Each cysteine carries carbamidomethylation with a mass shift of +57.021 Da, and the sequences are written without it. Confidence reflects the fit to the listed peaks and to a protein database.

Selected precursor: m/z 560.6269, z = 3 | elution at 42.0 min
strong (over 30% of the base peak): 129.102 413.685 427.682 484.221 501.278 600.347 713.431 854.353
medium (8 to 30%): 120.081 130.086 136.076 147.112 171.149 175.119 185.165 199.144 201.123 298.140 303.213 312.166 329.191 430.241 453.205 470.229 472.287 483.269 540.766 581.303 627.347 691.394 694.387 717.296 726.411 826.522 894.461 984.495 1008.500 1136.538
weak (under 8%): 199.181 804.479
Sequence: DLDRGCHLLVATPGR (confident)
Modified residues: only the fixed ones | Chemical formula: C70H118N24O22S | Intensity explained: 51% | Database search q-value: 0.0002 | Protein: RNA helicase (DPMN_135998, A0A9D4JDD9) | Location: 426-440 | Residues the ladder does not order: D1-C6, P13-G14
Assignments: 427.682 -> b7^2; 600.347 -> y6; 713.431 -> y7; 854.353 -> b7; 501.278 -> y5; 484.221 -> b8^2; 312.166 -> y3-NH3; 717.296 -> b6; 175.119 -> y1; 540.766 -> b9^2; 201.123 -> a2; 430.241 -> y4; 329.191 -> y3; 826.522 -> y8; 483.269 -> y5-H2O

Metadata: The sample under study is from Dreissena polymorpha. Protein digestion was performed with trypsin. The measurements were made on Q Exactive.